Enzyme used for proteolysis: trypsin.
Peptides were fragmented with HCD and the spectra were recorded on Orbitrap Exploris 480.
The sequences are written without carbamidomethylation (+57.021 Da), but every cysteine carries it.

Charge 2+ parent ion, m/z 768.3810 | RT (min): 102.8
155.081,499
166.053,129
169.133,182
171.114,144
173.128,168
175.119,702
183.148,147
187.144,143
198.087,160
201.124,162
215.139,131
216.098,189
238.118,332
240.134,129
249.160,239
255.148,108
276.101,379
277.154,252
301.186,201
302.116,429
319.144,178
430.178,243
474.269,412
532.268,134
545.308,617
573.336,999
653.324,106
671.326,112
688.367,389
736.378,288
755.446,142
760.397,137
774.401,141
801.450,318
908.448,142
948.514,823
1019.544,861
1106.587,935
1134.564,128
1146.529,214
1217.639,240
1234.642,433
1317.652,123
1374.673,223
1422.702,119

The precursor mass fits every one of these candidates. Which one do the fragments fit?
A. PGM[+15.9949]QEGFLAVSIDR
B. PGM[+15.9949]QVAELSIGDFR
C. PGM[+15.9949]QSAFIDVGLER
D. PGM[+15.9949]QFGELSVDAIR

C, PGM[+15.9949]QSAFIDVGLER. Looking at matched b and y ions, we get 6 for A, 6 for B, 12 for C and 8 for D.

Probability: 90%
Runners-up: P[+15.9949]GMQSAFIDVGLER [10%]
What each peak is for the leading candidate:
mz,ion
573.336,y5
1106.587,y10
1019.544,y9
948.514,y8
175.119,y1
155.081,b2
1234.642,y11
302.116,b3
474.269,y4
688.367,y6
276.101,internal M[+15.9949]Q
238.118,b3-CH4SO
801.450,y7
736.378,precursor-CH4SO^2
430.178,b4
1217.639,y11-NH3
216.098,internal QS
198.087,internal QS-H2O
171.114,internal GL
671.326,y6-NH3